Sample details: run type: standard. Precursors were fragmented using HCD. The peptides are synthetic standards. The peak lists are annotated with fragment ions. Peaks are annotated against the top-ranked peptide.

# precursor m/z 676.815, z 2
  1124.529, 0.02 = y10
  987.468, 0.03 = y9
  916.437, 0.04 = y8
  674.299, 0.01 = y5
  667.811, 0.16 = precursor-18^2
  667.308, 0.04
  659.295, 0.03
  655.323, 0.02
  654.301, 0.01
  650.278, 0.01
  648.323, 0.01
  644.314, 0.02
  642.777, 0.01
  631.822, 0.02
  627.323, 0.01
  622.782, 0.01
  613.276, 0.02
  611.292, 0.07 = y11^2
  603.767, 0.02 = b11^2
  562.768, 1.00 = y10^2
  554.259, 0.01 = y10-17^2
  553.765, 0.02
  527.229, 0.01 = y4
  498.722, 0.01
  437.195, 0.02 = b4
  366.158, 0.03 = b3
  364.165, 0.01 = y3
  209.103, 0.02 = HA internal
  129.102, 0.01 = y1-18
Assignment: MPHAGGKFYGC[Carbamidomethyl]K
Chance of being right: 99%
Runners-up: -
Modifications: carbamidomethylation on C11
Chemical formula: C60H89N17O15S2
Calculated mass: 1351.6165 Da
Explained intensity: 86%
Bonds covered: 8 of 11
Residues whose order the peaks leave open: G5-K7, G10-C11